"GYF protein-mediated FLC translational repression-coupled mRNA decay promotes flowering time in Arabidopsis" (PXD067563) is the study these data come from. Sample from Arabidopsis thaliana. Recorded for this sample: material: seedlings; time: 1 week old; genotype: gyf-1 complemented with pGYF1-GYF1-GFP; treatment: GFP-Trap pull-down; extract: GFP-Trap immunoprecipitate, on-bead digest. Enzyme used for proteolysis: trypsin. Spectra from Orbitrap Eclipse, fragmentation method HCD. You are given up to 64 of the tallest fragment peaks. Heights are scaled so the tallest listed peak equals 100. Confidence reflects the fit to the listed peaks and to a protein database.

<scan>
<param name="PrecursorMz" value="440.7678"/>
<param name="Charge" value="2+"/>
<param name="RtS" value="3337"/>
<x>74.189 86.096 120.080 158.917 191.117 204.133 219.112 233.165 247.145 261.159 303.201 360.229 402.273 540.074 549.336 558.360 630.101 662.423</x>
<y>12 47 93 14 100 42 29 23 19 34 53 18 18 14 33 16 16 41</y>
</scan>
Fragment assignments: 86.096 -> immonium L/I, 120.080 -> immonium F, 191.117 -> a2, 204.133 -> y2, 219.112 -> b2, 233.165 -> internal FI-CO, 247.145 -> internal FV, 261.159 -> internal FI, 303.201 -> y3, 360.229 -> internal IFV, 402.273 -> y4, 549.336 -> y5, 662.423 -> y6
Hits: {"AFIFVVGK": "near certain, 99%"}
Modified residues: none
Chemical formula: C45H69N9O9
Theoretical neutral mass: 879.5218 Da
Error: -0.9 ppm
Share of listed intensity explained: 88%
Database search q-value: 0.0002
Order taken from the database: A1-F2, G7-K8